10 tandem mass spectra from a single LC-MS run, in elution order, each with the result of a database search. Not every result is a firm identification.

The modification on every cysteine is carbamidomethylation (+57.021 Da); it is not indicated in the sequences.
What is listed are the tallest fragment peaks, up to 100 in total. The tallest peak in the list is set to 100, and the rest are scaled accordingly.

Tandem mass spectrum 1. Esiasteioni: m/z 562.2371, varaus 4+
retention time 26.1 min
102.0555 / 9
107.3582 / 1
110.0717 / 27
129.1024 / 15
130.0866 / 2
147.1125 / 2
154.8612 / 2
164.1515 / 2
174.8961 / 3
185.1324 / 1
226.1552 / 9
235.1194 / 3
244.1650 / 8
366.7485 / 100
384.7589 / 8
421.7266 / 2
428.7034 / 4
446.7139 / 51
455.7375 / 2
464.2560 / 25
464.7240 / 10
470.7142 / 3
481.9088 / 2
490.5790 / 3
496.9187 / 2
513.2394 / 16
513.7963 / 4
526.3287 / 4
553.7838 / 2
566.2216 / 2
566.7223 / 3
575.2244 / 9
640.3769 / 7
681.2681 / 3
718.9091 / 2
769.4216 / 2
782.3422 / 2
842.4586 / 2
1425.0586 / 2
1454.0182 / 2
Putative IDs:
1. HPKGEEGS(ph)DDDETENGPKPK [85%]
Annotated peaks: imm(H) = 110.0717, y1-H2O+ = 129.1024, imm(E) = 102.0555, b11-H3PO4++ = 575.2244, y2-H2O+ = 226.1552, y2+ = 244.1650, y6+ = 640.3769, y5+ = 526.3287, b2+ = 235.1194, y7+ = 769.4216, y1+ = 147.1125, y1-NH3+ = 130.0866

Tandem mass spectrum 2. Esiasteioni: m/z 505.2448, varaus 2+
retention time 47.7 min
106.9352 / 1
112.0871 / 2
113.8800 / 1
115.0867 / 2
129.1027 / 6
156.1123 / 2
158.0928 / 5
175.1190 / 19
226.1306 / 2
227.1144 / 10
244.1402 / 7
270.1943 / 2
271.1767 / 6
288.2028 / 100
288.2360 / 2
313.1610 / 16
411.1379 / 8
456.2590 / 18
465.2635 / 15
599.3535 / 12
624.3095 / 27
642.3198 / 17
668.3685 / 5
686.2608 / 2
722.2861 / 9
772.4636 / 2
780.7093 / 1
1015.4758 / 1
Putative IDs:
1. SRS(ph)PVDLR [99%]
Annotated peaks: y2+ = 288.2028, b6-H3PO4+ = 624.3095, y1+ = 175.1190, precursor-H3PO4++ = 456.2590, b3-H3PO4+ = 313.1610, y5+ = 599.3535, b2-NH3+ = 227.1144, b6+ = 722.2861, b3+ = 411.1379, b2+ = 244.1402, y2-NH3+ = 271.1767, y6-H3PO4+ = 668.3685, y1-NH3+ = 158.0928, imm(R-NH3) = 112.0871, b2-H2O+ = 226.1306, y2-H2O+ = 270.1943

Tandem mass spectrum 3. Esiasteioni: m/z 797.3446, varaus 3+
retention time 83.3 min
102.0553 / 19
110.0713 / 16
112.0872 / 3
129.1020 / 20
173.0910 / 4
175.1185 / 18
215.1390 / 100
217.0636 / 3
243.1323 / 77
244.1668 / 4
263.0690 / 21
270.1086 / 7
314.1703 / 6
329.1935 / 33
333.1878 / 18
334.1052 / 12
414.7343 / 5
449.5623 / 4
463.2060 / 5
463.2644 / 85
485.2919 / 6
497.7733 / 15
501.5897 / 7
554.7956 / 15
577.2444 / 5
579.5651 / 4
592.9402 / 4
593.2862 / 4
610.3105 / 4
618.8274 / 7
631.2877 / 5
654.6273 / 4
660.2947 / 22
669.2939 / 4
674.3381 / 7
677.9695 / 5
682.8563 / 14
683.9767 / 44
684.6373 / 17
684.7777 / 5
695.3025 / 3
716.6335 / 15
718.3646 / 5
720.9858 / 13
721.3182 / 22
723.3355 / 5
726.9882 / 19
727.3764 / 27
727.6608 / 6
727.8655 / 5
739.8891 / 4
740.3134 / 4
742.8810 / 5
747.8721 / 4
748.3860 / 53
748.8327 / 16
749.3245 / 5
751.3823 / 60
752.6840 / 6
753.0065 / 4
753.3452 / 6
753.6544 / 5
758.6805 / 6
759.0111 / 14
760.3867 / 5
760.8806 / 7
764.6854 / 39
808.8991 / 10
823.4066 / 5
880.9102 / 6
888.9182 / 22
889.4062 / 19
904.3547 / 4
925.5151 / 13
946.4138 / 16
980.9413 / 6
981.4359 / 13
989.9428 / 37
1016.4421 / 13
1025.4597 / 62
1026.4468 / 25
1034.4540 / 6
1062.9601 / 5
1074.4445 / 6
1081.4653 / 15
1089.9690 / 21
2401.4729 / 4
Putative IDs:
1. LEASDCDHQQNS(ph)PTLERPGR [99%]
Annotated peaks: a2+ = 215.1390, y8++ = 463.2644, b2+ = 243.1323, y18-H3PO4++ = 1025.4597, y13-H3PO4++ = 751.3823, precursor-H3PO4+++ = 764.6854, y17-H3PO4++ = 989.9428, y3+ = 329.1935, y15-H3PO4++ = 888.9182, y19-H3PO4++ = 1089.9690, imm(E) = 102.0553, y1+ = 175.1185, y16-H3PO4++ = 946.4138, imm(H) = 110.0713, y18+++ = 716.6335, y10-H3PO4++ = 554.7956, y9-H3PO4++ = 497.7733, y12-H3PO4++ = 682.8563, y8+ = 925.5151, y14-H3PO4++ = 808.8991, y11-H3PO4++ = 618.8274, b3+ = 314.1703, y4+ = 485.2919, y18++ = 1074.4445, y12-NH3++ = 723.3355, y7++ = 414.7343, imm(R-NH3) = 112.0872

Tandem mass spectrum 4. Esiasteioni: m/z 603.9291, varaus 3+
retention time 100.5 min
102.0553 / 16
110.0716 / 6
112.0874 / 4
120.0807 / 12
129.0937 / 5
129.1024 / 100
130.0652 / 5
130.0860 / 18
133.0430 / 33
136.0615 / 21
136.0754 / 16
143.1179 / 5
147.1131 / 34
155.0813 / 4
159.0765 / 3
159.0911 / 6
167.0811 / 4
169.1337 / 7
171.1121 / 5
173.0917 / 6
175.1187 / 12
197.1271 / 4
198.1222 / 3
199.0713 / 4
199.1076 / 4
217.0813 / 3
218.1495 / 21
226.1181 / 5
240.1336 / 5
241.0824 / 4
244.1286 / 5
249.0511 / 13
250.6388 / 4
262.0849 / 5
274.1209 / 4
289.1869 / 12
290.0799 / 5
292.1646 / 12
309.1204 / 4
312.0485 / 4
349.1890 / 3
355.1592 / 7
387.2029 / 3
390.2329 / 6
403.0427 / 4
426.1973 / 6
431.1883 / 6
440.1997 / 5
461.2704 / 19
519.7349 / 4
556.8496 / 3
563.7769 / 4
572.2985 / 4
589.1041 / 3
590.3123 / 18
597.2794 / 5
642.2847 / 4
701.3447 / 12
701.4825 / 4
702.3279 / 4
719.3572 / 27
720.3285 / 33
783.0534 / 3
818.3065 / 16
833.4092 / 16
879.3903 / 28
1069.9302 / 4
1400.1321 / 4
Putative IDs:
1. KYS(ph)ASSGGLCEEATAAK [50%]
2. KYSAS(ph)SGGLCEEATAAK [35%]
3. KYSASS(ph)GGLCEEATAAK [10%]
The fragments leave the site open.
Annotated peaks, taking the likeliest candidate: y1-H2O+ = 129.1024, y1+ = 147.1131, imm(C(cam)) = 133.0430, b8-H3PO4+ = 720.3285, y8+ = 879.3903, y7+ = 719.3572, y2+ = 218.1495, y5+ = 461.2704, y1-NH3+ = 130.0860, y6+ = 590.3123, imm(E) = 102.0553, b8+ = 818.3065, imm(Y) = 136.0754, b9-H3PO4+ = 833.4092, y7-H2O+ = 701.3447, y3+ = 289.1869, b2+ = 292.1646, int. AT = 173.0917, y4+ = 390.2329, y8-H2O++ = 431.1883, int. ATA-H2O = 226.1181, int. ATA = 244.1286, int. CE = 290.0799, int. GL = 171.1121, int. GL-CO = 143.1179, y12++ = 597.2794, int. CE-CO = 262.0849, y8++ = 440.1997, y6-H2O+ = 572.2985, int. LC = 274.1209, int. AT-H2O = 155.0813, b5++ = 309.1204, y7-NH3+ = 702.3279, int. AS = 159.0765

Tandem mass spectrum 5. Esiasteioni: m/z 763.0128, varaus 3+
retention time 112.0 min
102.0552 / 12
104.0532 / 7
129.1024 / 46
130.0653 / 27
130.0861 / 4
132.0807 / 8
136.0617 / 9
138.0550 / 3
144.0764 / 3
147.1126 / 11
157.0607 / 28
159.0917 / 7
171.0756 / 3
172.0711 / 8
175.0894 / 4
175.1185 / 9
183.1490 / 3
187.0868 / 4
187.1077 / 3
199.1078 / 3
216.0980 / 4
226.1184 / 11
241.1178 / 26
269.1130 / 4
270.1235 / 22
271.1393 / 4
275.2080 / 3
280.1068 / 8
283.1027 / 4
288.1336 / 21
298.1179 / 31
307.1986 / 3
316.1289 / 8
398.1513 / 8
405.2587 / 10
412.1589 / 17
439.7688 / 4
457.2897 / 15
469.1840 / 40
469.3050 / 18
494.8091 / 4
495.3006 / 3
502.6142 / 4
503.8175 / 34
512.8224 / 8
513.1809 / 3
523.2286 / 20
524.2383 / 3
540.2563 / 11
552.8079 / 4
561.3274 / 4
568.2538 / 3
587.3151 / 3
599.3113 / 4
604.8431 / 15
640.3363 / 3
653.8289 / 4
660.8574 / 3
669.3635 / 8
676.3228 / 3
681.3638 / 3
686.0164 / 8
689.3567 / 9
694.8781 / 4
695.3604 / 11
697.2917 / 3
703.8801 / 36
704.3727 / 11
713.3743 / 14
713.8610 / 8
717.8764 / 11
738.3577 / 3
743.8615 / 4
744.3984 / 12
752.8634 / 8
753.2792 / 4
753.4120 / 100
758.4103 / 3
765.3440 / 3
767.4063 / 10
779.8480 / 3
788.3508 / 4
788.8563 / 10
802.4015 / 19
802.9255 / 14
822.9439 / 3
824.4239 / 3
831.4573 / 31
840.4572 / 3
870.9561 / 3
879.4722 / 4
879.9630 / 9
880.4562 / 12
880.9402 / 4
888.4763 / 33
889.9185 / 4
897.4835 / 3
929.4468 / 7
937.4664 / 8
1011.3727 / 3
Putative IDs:
1. EWNGVVS(ph)ESDS(ph)PVKRPGRK [98%]
Annotated peaks: y1-H2O+ = 129.1024, b4-H2O+ = 469.1840, y9-H3PO4++ = 503.8175, b2-H2O+ = 298.1179, a2+ = 288.1336, y14-H3PO4++ = 802.4015, y8++ = 469.3050, b3-H2O+ = 412.1589, y11-H3PO4++ = 604.8431, y4+ = 457.2897, a1+ = 102.0552, y16-H3PO4++ = 880.4562, y1+ = 147.1126, y12-H3PO4++ = 669.3635, y13-H3PO4++ = 752.8634, y17-H3PO4++ = 937.4664, b2+ = 316.1289, imm(W) = 159.0917, y16++ = 929.4468, int. NGV = 271.1393, y11++ = 653.8289, y9++ = 552.8079, y10-H3PO4++ = 561.3274, y1-NH3+ = 130.0861, y5++ = 307.1986, b5-H2O+ = 568.2538

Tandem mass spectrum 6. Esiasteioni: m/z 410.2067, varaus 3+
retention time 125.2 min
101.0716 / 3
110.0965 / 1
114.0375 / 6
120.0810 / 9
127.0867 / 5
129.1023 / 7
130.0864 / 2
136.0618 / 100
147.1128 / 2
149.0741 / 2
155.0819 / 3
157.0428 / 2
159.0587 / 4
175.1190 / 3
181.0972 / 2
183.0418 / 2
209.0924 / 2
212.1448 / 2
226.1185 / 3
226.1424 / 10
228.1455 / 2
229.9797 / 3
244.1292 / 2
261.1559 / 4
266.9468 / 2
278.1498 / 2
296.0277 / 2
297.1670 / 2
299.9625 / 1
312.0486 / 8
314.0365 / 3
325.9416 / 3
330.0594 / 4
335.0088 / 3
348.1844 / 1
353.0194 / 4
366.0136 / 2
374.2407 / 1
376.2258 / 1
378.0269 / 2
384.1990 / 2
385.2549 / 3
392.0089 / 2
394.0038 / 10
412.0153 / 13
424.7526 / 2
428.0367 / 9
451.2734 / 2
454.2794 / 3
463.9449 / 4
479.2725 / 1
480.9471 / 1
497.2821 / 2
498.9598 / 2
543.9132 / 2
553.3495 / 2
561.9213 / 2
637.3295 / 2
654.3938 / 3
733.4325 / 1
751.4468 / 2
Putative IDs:
1. GPQPPTVS(ph)PIR [85%]
Annotated peaks: a2+ = 127.0867, b2+ = 155.0819, imm(Q) = 101.0716, y4-H3PO4+ = 454.2794, y3+ = 385.2549, y1+ = 175.1190, y6-H3PO4+ = 654.3938, y7-H3PO4+ = 751.4468, y5-H3PO4+ = 553.3495, y8-H3PO4++ = 424.7526, y7-H3PO4++ = 376.2258

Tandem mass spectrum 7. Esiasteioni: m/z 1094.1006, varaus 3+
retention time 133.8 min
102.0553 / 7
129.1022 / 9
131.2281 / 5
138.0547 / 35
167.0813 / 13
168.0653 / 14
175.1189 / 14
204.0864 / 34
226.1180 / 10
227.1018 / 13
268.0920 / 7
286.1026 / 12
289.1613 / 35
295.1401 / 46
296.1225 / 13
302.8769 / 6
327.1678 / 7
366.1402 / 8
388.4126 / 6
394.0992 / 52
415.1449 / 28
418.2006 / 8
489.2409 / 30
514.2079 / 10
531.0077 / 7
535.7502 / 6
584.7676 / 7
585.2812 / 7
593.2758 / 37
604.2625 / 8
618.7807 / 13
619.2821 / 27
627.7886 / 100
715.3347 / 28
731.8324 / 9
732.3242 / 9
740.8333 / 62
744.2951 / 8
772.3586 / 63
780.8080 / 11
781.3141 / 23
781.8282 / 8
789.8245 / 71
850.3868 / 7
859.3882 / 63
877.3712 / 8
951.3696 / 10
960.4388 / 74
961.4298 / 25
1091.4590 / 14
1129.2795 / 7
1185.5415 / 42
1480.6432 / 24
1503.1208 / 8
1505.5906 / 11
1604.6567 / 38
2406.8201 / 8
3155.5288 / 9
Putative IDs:
1. S(ph)SEEVDGQHPAQEEVPES(ph)PQTSGPEAENR [65%]
2. SS(ph)EEVDGQHPAQEEVPES(ph)PQTSGPEAENR [30%]
The fragments leave the site open.
Annotated peaks, taking the likeliest candidate: y12-H3PO4++ = 627.7886, y9+ = 960.4388, y14++ = 789.8245, y8+ = 859.3882, y7+ = 772.3586, y14-H3PO4++ = 740.8333, int. PES(ph) = 394.0992, y11+ = 1185.5415, y11++ = 593.2758, y2+ = 289.1613, y4+ = 489.2409, b4-H3PO4+ = 415.1449, y6+ = 715.3347, y14-NH3++ = 781.3141, y1+ = 175.1189, int. PE = 227.1018, b3-H3PO4+ = 286.1026, b9-H3PO4+ = 951.3696, b5-H3PO4+ = 514.2079, int. PQ = 226.1180, y3+ = 418.2006, y11-NH3++ = 584.7676, imm(E) = 102.0553, int. PQT = 327.1678, y10-H2O++ = 535.7502

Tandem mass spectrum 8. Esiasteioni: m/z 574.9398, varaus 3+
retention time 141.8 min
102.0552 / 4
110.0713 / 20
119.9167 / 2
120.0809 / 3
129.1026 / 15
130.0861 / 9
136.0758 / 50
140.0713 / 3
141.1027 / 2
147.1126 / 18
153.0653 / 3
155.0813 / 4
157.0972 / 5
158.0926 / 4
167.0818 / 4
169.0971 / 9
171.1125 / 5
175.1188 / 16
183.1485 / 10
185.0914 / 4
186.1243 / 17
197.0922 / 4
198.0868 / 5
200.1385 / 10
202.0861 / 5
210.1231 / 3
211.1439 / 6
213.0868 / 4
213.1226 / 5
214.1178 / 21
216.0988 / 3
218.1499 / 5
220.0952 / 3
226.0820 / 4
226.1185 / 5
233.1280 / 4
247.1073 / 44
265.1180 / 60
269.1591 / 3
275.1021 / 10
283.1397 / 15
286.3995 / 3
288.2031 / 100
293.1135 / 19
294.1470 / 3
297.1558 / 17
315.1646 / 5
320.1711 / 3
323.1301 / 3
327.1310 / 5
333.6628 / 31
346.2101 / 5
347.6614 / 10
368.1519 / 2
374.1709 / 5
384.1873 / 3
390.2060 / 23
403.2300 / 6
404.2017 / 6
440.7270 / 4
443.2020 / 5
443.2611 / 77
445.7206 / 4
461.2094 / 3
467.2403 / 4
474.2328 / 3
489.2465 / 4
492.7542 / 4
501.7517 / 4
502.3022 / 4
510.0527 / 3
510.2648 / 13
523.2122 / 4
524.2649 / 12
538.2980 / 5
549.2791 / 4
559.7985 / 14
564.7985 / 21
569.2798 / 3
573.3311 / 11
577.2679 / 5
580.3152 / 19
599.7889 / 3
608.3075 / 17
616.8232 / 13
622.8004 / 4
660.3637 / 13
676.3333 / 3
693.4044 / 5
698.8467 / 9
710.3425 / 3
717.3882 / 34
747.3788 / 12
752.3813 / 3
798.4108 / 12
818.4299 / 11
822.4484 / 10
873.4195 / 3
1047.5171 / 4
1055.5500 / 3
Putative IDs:
1. LPSGSGAAS(ph)PTGSAVDIR [98%]
Annotated peaks: y2+ = 288.2031, y7+ = 717.3882, y1+ = 175.1188, y6+ = 660.3637, y8+ = 818.4299, y5+ = 573.3311, a2+ = 183.1485, b2+ = 211.1439, y3+ = 403.2300, y11++ = 577.2679, int. SGA-H2O = 198.0868, int. GSAV = 315.1646, y4+ = 502.3022, y10-H3PO4++ = 492.7542, y1-NH3+ = 158.0926, y11-H3PO4+ = 1055.5500, b9-H3PO4+ = 710.3425, int. SGA = 216.0988
Likely also present: EYVNVS(ph)QELHPGAAK [z=3] - y1+ = 147.1126, y2+ = 218.1499, b2+ = 293.1135, y4+ = 346.2101, y5+ = 443.2611, y7+ = 693.4044, y8+ = 822.4484

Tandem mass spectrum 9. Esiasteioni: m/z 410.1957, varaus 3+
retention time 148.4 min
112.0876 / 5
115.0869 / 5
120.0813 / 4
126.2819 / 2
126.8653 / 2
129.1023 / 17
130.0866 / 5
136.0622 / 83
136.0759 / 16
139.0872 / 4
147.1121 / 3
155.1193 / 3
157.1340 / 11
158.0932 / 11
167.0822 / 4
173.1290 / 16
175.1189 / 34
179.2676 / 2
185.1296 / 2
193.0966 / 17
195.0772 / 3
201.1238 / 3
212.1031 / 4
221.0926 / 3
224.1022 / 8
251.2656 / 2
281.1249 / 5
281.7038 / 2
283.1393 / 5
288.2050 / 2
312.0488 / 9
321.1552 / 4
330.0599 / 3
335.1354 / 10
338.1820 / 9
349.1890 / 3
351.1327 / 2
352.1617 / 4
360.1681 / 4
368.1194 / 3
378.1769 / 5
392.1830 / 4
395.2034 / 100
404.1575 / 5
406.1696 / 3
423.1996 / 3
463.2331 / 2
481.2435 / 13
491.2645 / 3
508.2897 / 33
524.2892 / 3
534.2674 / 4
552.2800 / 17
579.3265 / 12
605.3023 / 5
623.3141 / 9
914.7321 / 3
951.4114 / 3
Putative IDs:
1. SLS(ph)PGGAALGYR [95%]
Annotated peaks: y3+ = 395.2034, y1+ = 175.1189, y4+ = 508.2897, int. GY-CO = 193.0966, b7-H3PO4+ = 552.2800, imm(Y) = 136.0759, a2+ = 173.1290, b6-H3PO4+ = 481.2435, y5+ = 579.3265, int. AL-CO = 157.1340, y1-NH3+ = 158.0932, b8-H3PO4+ = 623.3141, y2+ = 338.1820, imm(R-NH3) = 112.0876, y3-NH3+ = 378.1769, int. PGGA = 283.1393, y2-NH3+ = 321.1552, int. PGG = 212.1031, b3+ = 368.1194, int. GY = 221.0926, y4-NH3+ = 491.2645, b2+ = 201.1238, int. AL = 185.1296

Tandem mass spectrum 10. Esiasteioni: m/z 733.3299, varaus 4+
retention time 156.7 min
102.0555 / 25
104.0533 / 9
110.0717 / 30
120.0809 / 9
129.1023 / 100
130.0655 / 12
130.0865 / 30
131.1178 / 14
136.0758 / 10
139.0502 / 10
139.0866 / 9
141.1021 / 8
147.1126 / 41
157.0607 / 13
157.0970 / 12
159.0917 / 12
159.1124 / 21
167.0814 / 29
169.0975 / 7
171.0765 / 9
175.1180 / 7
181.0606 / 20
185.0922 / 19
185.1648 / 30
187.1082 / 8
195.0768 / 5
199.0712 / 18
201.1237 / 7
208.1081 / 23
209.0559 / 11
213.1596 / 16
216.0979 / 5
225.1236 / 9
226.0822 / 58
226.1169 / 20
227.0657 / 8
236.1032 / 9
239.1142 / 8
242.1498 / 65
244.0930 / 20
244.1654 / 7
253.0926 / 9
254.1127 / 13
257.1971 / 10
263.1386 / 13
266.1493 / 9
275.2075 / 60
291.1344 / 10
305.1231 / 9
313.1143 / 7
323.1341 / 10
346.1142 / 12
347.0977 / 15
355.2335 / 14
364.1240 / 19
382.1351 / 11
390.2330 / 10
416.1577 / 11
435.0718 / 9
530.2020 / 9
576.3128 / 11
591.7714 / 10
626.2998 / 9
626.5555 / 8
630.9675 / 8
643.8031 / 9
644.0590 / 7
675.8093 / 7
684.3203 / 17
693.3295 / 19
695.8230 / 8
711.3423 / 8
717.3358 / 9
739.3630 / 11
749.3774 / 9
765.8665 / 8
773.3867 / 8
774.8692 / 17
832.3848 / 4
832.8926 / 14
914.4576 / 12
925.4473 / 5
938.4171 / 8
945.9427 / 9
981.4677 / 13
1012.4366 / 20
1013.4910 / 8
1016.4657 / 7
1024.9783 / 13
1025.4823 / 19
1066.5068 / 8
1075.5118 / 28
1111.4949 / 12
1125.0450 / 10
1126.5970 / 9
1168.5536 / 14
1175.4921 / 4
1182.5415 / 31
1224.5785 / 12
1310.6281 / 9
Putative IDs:
1. ENSS(ph)PSVTSANLDHTKPCWYWDKK [65%]
2. ENS(ph)SPSVTSANLDHTKPCWYWDKK [25%]
3. ENSSPS(ph)VTSANLDHTKPCWYWDKK [5%]
The fragments leave the site open.
Annotated peaks, taking the likeliest candidate: y1-H2O+ = 129.1023, y2+ = 275.2075, b2-H2O+ = 226.0822, y1+ = 147.1126, y8+ = 1182.5415, y1-NH3+ = 130.0865, imm(H) = 110.0717, y17++ = 1075.5118, a1+ = 102.0555, b2+ = 244.0930, y16++ isotope = 1025.4823, y11++ = 774.8692, y19++ = 1168.5536, y15++ = 981.4677, y16++ = 1024.9783, imm(W) = 159.0917, y4+ = 576.3128, y5+ = 739.3630, imm(Y) = 136.0758, y3+ = 390.2330, y18++ = 1125.0450, y2-H2O+ = 257.1971, y8++ = 591.7714, y14++ = 945.9427, y17+++ = 717.3358, y9+ = 1310.6281, y11-H2O++ = 765.8665, b2-NH3+ = 227.0657, y3-NH3++ = 187.1082, y17-H2O++ = 1066.5068, y14+++ = 630.9675, b3-H2O+ = 313.1143, y16-NH3++ = 1016.4657, a2+ = 216.0979, y6+ = 925.4473, y12++ = 832.3848

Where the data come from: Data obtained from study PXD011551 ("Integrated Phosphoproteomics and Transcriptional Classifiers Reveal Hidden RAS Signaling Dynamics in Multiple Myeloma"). The sample originates from Homo sapiens. Sample details: health: multiple myeloma; strain: AMO-1; extract: phosphopeptide enrichment (Fe3+-IMAC). Protein digestion was performed with trypsin. Fragmentation was carried out by HCD, with Q Exactive Plus as the instrument.